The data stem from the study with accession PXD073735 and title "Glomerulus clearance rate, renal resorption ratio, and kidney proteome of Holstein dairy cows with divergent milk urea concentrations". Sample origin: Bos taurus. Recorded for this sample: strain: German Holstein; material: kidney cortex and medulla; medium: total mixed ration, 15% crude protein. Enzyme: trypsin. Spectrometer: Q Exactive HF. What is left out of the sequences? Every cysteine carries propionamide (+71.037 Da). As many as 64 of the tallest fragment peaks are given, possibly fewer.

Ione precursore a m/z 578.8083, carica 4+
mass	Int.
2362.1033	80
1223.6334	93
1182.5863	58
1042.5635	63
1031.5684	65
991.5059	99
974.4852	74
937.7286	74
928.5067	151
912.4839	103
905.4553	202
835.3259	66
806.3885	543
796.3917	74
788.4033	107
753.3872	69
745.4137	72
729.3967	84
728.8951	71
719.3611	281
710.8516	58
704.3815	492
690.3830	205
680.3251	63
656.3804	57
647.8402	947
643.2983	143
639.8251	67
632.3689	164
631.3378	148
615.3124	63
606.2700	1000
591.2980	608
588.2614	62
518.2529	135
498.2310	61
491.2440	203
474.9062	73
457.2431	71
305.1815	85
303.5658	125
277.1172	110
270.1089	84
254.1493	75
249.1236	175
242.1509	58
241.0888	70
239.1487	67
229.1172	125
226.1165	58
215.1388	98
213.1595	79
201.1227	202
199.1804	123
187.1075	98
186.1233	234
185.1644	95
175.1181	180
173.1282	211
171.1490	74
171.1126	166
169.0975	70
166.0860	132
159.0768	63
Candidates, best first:
1. GKAEAADLRPGDIIVSIN(+0.98)GESAK | 99%
Modified residues: deamidation on N18 | Molecular formula: C98H166N28O36 | Precursor mass error: +0.9 ppm | Matched intensity: 60% | Backbone bonds with an ion: 12 of 22 | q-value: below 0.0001 | Protein: PDZ and LIM domain protein 2 (PDLIM2, Q3T0C8) | Location: 36-58 | Species: Bos taurus | Measured neutral mass: 2311.204 Da | Residues the ladder does not order: G1-K2, A3-A5, A6-D7, L8-R9, P10-D12, G19-E20, S21-K23
Fragment annotation: 159.0768 int SA, 169.0975 b2-NH3, 185.1644 int IV-CO, 186.1233 b2, 187.1075 int VS, 201.1227 y2-NH3, 213.1595 int IV, 229.1172 int DL, 239.1487 b3-H2O, 270.1089 int PGD, 305.1815 y3, 457.2431 b5, 491.2440 y5, 588.2614 y6-H2O, 591.2980 b12²⁺, 606.2700 y6, 615.3124 y12-NH3²⁺, 643.2983 b7, 647.8402 b13²⁺, 704.3815 b14²⁺, 719.3611 y7, 806.3885 y8, 905.4553 y9, 912.4839 b9